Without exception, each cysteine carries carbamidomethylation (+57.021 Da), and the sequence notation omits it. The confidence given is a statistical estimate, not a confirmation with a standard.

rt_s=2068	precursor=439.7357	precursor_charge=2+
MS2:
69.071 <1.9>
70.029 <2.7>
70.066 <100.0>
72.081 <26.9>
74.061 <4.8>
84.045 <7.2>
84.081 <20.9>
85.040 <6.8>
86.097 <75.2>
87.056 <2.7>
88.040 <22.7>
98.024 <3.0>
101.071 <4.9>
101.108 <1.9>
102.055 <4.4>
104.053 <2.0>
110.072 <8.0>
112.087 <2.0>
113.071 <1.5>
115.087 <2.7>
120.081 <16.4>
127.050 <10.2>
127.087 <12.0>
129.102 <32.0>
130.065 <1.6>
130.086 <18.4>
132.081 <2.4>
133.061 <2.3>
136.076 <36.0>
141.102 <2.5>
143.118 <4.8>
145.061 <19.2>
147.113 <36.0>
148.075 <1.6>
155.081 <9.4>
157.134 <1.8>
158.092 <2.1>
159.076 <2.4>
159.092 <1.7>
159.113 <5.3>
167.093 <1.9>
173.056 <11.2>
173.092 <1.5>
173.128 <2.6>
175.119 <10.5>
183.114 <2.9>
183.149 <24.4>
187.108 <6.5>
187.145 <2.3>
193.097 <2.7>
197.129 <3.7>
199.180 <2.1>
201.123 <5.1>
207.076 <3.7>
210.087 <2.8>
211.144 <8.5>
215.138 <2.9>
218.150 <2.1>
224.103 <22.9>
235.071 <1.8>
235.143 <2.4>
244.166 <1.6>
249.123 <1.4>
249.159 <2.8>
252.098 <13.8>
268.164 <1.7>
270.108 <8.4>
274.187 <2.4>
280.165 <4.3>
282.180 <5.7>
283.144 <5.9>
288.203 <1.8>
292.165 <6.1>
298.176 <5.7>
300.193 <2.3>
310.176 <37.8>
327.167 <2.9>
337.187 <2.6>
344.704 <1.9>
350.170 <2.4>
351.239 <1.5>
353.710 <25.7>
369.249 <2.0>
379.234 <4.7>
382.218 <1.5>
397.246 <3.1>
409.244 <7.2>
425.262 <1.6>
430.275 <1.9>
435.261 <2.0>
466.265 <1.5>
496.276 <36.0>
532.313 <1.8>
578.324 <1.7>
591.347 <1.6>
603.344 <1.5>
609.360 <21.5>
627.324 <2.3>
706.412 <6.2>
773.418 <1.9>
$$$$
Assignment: DGPLSVYK [firm, 99%]
Chemical formula: C40H63N9O13 | Calculated monoisotopic mass: 877.4545 Da | Mass error: +2.6 ppm | Share of listed intensity explained: 76% | Bond coverage: 7 of 7 | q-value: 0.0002 | From protein: Uncharacterized protein (PTTT1_LOCUS37178, A0A8J9X4U8) | Protein positions: 68-75 | Organism: Phaeodactylum tricornutum | Precursor neutral mass: 877.457 Da | Residues the ladder does not order: none
Matched peaks: {"immonium P": 70.066, "immonium L/I": 86.097, "y2+": 310.176, "y1+": 147.113, "y4+": 496.276, "immonium Y": 136.076, "y1-H2O+": 129.102, "immonium V": 72.081, "y6++": 353.710, "PL-CO internal": 183.149, "a1+": 88.040, "y5+": 609.360, "immonium K-NH3": 84.081, "a2+": 145.061, "y1-NH3+": 130.086, "b3-H2O+": 252.098, "GP-CO internal": 127.087, "b2+": 173.056, "GP internal": 155.081, "PL internal": 211.144, "b3+": 270.108, "y3+": 409.244, "SV internal": 187.108, "y6+": 706.412, "y2-H2O+": 292.165, "LSV-H2O internal": 282.180, "PLS internal": 298.176, "SV-CO internal": 159.113, "LS internal": 201.123, "PLS-H2O internal": 280.165, "PLSV internal": 397.246, "LS-H2O internal": 183.114, "LS-CO internal": 173.128, "SVY internal": 350.170, "LSV internal": 300.193, "immonium K": 101.108, "y6-H2O++": 344.704, "GPL internal": 268.164, "y5-H2O+": 591.347, "y7++": 382.218}

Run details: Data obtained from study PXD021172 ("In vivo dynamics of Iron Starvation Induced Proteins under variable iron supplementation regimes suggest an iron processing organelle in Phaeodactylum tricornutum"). The analysed material came from Phaeodactylum tricornutum. For digestion, trypsin was used. Run on Q Exactive Plus.